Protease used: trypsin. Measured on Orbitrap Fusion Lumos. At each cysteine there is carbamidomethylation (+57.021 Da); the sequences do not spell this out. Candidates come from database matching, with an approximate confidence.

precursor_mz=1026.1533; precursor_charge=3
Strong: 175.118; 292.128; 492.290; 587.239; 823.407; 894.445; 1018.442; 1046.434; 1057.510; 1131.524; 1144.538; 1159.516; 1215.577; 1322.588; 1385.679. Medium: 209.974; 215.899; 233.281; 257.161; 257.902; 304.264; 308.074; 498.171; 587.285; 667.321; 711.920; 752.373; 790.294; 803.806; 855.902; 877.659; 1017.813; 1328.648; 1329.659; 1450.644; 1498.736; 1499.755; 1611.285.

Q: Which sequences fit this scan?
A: AEDRN[Deamidated]SETAALYQQLGLASYAAMEAFVR, probability 95%

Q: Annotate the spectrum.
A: 175.118 = y1, 257.161 = y2-17, 292.128 = internal-YQ, 492.290 = y4, 587.239 = b5, 752.373 = y6, 823.407 = y7, 894.445 = y8, 1018.442 = a10, 1046.434 = b10, 1057.510 = y9, 1131.524 = a11, 1144.538 = y10, 1159.516 = b11, 1215.577 = y11, 1322.588 = b12, 1328.648 = y12, 1329.659 = y12 13C, 1385.679 = y13, 1450.644 = b13

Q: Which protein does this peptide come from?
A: Glucosamine-6-phosphate deaminase (Fjoh_2381, A5FHB8), residues 612 to 639.